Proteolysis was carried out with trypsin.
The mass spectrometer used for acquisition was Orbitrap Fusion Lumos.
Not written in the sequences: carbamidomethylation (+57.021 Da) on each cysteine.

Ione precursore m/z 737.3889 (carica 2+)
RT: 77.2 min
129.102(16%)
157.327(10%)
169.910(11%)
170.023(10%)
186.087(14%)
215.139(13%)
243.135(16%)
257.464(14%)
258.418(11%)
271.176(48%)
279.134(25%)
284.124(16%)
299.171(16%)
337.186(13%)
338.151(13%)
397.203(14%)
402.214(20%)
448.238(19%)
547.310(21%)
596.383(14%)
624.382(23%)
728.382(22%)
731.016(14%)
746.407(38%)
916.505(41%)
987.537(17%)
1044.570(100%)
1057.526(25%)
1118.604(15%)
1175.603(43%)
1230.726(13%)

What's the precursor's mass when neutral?
Taking the proton mass 1.00728 off the m/z and then multiplying by 2 gives 1472.763 Da.

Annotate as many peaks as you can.
y4 448.238
y5 +V 547.310
y7 +AQ 746.407
y9 +GI 916.505
y10 +A 987.537
y11 +G 1044.570
y12 +M 1175.603
b3 +GAG 186.087
b4 +L 299.171
b9 728.382
y1-H2O 129.102
a4 271.176

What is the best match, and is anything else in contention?
GAGLMGAGIAQVSVDK
Confidence: near certain